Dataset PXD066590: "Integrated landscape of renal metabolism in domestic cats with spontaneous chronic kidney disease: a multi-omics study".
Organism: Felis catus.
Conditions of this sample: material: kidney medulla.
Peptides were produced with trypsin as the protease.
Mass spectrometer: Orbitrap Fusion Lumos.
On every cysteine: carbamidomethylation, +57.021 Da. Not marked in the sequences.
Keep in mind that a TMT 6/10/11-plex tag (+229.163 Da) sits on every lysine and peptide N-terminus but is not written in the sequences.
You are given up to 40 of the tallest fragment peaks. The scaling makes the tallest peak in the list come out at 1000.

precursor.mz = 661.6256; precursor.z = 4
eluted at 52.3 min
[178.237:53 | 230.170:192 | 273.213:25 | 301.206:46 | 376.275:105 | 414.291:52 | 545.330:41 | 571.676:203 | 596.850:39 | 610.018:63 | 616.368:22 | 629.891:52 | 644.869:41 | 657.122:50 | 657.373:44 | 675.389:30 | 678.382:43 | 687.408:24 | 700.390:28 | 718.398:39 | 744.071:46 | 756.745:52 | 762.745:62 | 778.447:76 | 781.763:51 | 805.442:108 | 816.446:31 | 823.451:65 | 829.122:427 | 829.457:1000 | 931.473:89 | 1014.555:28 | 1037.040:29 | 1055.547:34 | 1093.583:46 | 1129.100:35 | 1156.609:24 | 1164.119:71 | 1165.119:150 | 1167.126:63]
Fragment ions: 376.28 (y1) | 596.85 (y6^2) | 678.38 (y7^2) | 571.68 (y8^3) | 610.02 (y9^3) | 1014.56 (y11^2) | 700.39 (y12^3) | 744.07 (y13^3) | 781.76 (y14^3) | 301.21 (b1) | 414.29 (b2) | 545.33 (b3) | 616.37 (b4) | 687.41 (b5) | 816.45 (b6) | 931.47 (b7) | 644.87 (b8^2) | 675.39 (b12^3) | 718.40 (b13^3) | 756.75 (b14^3) | 273.21 (a1) | 657.12 (p-H2O^4) | 657.37 (p-NH3^4) | 230.17 (intact tag)
Interpretation: ALMAAEDKYSQKEDK
Chance of being right: 0.99
Modified residues: only the fixed ones; Molecular formula: C105[13C]16H199N23[15N]4O35S; Calculated mass: 2642.4761 Da; Protein: Tropomyosin 1 (TPM1, A0ABI7YX75); Position in protein: 248-262; Protein's organism: Felis catus; Order taken from the database: S10-K12